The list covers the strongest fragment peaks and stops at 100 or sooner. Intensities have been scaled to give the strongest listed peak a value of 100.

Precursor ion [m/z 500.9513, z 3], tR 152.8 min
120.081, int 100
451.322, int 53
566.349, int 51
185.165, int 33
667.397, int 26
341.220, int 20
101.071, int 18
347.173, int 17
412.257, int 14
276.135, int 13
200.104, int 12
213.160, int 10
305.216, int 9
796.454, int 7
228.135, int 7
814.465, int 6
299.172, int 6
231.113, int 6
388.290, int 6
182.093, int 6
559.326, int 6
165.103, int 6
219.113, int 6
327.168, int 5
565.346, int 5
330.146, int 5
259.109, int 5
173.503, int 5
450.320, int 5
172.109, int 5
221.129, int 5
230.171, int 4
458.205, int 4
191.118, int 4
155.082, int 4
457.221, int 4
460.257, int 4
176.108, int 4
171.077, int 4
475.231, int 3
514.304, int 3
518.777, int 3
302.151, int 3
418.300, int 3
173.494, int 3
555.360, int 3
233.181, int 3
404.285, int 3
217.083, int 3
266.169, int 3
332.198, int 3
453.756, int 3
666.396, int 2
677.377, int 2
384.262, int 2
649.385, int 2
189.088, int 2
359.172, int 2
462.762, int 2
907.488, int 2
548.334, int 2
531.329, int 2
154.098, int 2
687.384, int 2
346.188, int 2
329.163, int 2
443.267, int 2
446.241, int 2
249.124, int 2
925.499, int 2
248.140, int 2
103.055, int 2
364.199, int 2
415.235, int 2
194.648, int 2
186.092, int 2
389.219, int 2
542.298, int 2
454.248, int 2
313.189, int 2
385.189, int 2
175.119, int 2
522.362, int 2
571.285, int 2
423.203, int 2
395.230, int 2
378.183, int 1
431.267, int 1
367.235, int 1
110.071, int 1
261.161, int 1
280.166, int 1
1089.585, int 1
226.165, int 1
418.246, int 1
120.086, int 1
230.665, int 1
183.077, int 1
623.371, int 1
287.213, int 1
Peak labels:
y1 451.32
y1++ 226.17
y2 566.35
y3 667.40
y4 814.47
y6 1089.59
b2 213.16
b3 341.22
b4 412.26
b5 559.33
b6 687.38
y2-H2O 548.33
y3-H2O 649.39
y4-H2O 796.45
y5-NH3 925.50
y5-H2O++ 462.76
b4-NH3 395.23
b5-NH3 542.30
a2 185.17
a4 384.26
a5 531.33
internal QA-CO 172.11
internal TD-CO 189.09
internal AF-CO 191.12
internal QA 200.10
internal TD 217.08
internal AF 219.11
internal FT-CO 221.13
internal VQ 228.14
internal FT-H2O 231.11
internal FQ-CO 248.14
internal FT 249.12
internal FQ 276.14
internal VQA 299.17
internal QAF 347.17
internal FQF 423.20
internal VQAF 446.24
internal QAFQ 475.23
Imm-Q 101.07
Imm-F 120.08
cleaved tag 305.22
Top hit: LVQAFQFTDK(tmtpro)
Confidence: near certain, 99%
Modified residues: a TMTpro tag on K10; Precursor mass error: +0.8 ppm; Intensity explained: 74%; Bonds covered: 8 of 9; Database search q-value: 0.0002; Organism: Mus musculus; Observed mass: 1499.832 Da

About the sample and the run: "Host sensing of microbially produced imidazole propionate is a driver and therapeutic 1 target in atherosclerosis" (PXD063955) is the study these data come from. The specimen is from Mus musculus. Digestion of the proteins employed trypsin. Mass spectrometer Orbitrap Fusion, fragmentation HCD.